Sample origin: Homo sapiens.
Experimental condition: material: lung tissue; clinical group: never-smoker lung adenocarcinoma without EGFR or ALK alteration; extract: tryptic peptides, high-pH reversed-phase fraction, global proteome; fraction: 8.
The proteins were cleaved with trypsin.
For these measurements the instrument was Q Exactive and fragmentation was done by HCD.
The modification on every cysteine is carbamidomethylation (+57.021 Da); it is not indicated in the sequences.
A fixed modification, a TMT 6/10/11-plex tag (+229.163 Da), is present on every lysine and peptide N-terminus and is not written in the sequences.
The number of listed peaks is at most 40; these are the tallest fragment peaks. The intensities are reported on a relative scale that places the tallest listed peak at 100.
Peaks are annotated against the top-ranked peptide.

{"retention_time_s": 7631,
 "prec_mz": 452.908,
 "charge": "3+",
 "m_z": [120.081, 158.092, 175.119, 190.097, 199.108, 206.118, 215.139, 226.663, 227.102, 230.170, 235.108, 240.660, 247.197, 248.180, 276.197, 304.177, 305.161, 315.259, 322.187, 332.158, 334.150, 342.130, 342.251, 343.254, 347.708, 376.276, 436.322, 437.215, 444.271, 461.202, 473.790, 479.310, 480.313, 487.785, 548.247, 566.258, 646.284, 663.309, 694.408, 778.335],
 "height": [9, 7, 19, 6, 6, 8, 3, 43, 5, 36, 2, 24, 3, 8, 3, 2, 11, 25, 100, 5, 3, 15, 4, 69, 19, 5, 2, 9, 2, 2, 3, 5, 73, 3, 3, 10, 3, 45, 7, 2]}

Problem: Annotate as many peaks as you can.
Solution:
322.19	y2
480.31	b2
343.25	b1
663.31	y5
230.17	intact tag
315.26	a1
240.66	b2^2+
175.12	y1
347.71	b4^2+
342.13	int DPE
305.16	y2-NH3
566.26	y4
120.08	Imm-F
437.22	y3
694.41	b4
158.09	y1-NH3
199.11	int PE-CO
332.16	y5^2+
227.10	int PE
646.28	y5-NH3
548.25	y4-H2O
304.18	y2-H2O
778.34	y6

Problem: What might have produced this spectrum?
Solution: LHVDPEN[Deamidated]FR
Est. probability: 0.99

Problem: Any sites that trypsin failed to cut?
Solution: None.

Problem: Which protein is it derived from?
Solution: Hemoglobin subunit delta (HBD, P02042), residues 97 to 105; the same sequence is also encoded elsewhere (other genes: 2).

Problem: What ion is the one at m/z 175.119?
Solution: The ion observed at m/z 175.119 is y1. It represents the last residue (R), charge 1+.